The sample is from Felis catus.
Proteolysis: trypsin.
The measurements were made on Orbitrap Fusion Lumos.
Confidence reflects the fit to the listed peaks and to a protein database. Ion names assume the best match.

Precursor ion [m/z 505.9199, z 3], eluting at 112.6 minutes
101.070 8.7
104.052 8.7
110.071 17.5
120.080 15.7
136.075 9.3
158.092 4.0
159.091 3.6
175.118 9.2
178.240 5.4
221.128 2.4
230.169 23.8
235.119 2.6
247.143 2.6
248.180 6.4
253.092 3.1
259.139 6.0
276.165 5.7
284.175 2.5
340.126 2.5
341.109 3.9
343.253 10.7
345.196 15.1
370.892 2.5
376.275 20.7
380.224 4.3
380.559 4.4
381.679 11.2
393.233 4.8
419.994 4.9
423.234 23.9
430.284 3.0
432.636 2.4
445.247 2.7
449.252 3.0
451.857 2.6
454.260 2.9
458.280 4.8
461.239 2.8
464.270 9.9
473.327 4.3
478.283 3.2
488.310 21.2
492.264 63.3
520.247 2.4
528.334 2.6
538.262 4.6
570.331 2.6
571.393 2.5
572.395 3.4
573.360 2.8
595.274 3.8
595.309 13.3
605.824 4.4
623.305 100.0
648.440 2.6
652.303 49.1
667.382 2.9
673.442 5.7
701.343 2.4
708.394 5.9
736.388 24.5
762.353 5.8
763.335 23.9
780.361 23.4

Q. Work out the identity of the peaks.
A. 101.070 [immonium Q], 104.052 [immonium M], 120.080 [immonium F], 158.092 [y1-NH3], 175.118 [y1], 230.169 [cleaved tag], 259.139 [y2-NH3], 276.165 [y2], 345.196 [b1], 381.679 [y7-H2O^2], 423.234 [y3], 464.270 [a2], 492.264 [b2], 520.247 [y4-H2O], 538.262 [y4], 595.309 [a3], 623.305 [b3], 652.303 [y6], 708.394 [a4], 736.388 [b4], 762.353 [y7-H2O], 763.335 [y7-NH3], 780.361 [y7]

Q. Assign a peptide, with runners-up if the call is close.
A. {"(+229.16)-DFMIQGGDFTR": "99%"}